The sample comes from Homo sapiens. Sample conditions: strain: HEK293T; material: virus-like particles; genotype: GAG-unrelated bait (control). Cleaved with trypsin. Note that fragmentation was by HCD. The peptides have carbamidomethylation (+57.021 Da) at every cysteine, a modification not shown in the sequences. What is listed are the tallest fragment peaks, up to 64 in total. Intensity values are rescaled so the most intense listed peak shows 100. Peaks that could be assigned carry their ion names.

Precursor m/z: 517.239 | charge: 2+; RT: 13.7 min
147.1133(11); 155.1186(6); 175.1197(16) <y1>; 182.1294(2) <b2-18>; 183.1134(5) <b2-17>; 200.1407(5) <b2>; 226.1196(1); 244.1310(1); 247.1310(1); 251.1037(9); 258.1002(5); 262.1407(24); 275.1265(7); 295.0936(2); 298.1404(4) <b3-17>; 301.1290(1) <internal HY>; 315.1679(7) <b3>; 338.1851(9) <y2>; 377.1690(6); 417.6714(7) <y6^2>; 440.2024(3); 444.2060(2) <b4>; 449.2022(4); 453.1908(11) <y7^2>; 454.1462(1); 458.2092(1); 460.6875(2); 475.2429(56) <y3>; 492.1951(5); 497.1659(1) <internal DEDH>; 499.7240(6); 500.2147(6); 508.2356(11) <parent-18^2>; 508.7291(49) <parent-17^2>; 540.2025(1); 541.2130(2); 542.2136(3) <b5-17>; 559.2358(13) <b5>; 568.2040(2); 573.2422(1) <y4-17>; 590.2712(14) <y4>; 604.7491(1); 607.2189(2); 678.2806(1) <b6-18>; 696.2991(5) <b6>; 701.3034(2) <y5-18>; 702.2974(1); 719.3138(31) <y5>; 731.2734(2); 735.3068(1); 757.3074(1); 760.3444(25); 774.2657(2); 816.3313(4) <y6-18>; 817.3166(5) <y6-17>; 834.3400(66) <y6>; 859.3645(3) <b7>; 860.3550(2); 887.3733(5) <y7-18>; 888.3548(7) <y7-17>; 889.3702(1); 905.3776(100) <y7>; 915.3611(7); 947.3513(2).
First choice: KADEDHYR (prob. 0.99)
Modifications: none
Backbone bonds with an ion: 7 of 7
From protein: Tumor protein p73 (TP73, O15350)
Location: 303-310
Residues the ladder does not order: none